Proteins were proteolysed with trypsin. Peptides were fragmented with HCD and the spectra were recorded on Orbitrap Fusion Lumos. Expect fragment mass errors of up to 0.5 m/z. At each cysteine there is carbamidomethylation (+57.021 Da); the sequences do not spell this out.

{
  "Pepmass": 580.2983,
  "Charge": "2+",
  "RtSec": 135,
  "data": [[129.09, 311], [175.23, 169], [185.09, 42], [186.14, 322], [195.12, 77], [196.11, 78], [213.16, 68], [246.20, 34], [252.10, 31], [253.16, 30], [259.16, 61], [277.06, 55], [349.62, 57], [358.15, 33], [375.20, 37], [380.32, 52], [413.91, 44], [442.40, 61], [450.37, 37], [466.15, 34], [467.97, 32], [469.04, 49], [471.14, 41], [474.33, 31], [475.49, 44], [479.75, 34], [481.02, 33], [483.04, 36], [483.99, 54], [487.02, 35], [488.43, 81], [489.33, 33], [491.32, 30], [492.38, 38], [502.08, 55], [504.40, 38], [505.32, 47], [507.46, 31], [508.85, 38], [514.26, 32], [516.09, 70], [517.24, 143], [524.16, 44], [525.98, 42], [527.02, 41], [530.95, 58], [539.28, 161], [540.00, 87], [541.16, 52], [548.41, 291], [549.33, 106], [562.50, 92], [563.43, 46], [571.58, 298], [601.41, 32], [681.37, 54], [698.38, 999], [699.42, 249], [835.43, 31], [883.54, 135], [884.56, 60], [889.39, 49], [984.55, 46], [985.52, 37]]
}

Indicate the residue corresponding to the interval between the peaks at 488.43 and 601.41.
Here the gap is 112.98, a match for leucine or isoleucine (L/I) with its residue mass of 113.08.

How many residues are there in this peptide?
It contains 10 residues.

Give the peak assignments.
y1 +R at 175.23 | y2 +A at 246.20 | y4 +NQ at 488.43 | y5 +I at 601.41 | y6 +P at 698.38 | y8 +GK at 883.54 | b2 +EM[+15.9949] at 277.06 | b9 at 985.52 | y6-NH3 at 681.37 | b2-H2O at 259.16 | precursor-H2O(2+) at 571.58 | y4 13C at 489.33 | y6 13C at 699.42 | y8 13C at 884.56

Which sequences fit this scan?
1. EM[+15.9949]GKPINQAR | 99%

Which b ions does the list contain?
b2 and b9.